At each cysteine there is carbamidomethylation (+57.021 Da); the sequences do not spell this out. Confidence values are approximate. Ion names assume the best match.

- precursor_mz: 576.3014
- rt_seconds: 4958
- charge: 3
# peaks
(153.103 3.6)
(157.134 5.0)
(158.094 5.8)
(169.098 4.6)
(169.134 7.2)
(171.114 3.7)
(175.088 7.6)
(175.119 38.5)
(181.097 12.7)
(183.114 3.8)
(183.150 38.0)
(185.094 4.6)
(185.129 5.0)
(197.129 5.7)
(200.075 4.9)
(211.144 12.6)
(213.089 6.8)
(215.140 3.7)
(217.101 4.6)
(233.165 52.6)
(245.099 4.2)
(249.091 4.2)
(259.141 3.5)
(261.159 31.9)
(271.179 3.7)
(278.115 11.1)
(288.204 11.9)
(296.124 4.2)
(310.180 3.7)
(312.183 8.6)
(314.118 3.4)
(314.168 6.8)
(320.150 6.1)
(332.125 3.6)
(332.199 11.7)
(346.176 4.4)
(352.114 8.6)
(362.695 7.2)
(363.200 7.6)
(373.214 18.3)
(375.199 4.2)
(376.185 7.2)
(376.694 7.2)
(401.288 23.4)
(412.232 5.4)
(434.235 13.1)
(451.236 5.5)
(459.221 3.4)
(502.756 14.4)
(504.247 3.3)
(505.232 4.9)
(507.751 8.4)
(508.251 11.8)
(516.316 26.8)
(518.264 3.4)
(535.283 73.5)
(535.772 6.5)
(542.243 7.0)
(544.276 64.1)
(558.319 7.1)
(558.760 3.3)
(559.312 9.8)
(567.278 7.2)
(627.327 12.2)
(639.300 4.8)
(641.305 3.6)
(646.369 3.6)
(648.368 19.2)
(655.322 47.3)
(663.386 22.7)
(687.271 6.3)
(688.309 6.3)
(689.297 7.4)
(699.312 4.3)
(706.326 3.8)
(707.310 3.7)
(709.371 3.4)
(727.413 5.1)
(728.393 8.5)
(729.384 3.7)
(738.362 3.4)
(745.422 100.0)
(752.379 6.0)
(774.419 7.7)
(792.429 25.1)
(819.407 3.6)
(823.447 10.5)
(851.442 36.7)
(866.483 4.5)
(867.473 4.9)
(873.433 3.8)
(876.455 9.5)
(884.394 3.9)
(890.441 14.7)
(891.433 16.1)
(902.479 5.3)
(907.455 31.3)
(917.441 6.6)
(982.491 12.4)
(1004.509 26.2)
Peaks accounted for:
175.119,y1 +R
363.200,y3 +ST
434.235,y4 +A
535.283,y5 +T
648.368,y6 +I
745.422,y7 +P
373.214,y7²⁺
876.455,y8 +M
185.129,b2 +LA
314.168,b3 +E
451.236,b4 +H
508.251,b5 +G
655.322,b6 +F
752.379,b7 +P
376.694,b7²⁺
851.442,b8 +V
982.491,b9 +M
158.094,y1-NH3
259.141,y2-NH3
346.176,y3-NH3
518.264,y5-NH3
727.413,y7-H2O
728.393,y7-NH3
157.134,a2
627.327,a6
823.447,a8
Peptide: LAEHGFPVMPITASTR, 99%
Molecular formula: C77H123N21O22S; Calculated mass: 1725.8872 Da; Mass error: -2.8 ppm; Intensity explained: 39%; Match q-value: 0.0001; Protein: LEM domain-containing protein (101739908, A0A8R2LXJ7); Species: Bombyx mori; Stretches of unproven order: L1-A2, S14-T15
Probably mixed in: M[+15.9949]PDEFDILR/2 at m/z 576.27, with y2 288.204, y3 401.288, y4 516.316, y5 663.386, y6 792.429, y7 907.455, y8 1004.509

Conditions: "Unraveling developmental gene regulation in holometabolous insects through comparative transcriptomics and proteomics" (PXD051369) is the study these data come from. The sample under study is from Bombyx mori. Sample details: material: whole animal; time: pupa, day 3 post-pupation; stage: pupa. Proteins were cut into peptides with trypsin. Setup: Orbitrap Exploris 480, HCD.